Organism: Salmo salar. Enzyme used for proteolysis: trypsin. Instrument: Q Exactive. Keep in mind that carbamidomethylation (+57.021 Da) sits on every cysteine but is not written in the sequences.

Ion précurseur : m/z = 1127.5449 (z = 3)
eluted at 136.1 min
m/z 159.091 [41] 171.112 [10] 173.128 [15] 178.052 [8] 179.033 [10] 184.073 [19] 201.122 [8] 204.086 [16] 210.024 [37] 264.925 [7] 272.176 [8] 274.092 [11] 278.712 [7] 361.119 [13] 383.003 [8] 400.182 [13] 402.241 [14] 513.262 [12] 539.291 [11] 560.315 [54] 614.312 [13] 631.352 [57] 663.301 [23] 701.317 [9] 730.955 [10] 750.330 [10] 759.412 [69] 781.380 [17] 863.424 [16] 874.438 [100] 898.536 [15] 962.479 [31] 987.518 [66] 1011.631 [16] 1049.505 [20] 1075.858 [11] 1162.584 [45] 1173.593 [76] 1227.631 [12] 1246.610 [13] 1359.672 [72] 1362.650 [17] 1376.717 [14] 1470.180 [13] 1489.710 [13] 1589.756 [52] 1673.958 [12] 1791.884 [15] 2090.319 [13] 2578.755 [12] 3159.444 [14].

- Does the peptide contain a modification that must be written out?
  None to report.

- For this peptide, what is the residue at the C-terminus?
  Arginine (R)

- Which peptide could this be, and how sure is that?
  SIGPEEHIWLGINDMVTEGEWLDQAGTNLR
Confidence: confident, 99%

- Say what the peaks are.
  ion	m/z
imm(W)	159.091
internal IG	171.112
a2	173.128
b2	201.122
internal NDM	361.119
internal GIND	400.182
y3	402.241
y5	560.315
y6	631.352
b7	750.330
y7	759.412
b14^2	781.380
b8	863.424
y8	874.438
y9	987.518
b9	1049.505
b10	1162.584
y10	1173.593
y12	1359.672
y14	1589.756
b16	1791.884

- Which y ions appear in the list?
  y3, y5, y6, y7, y8, y9, y10, y12 and y14.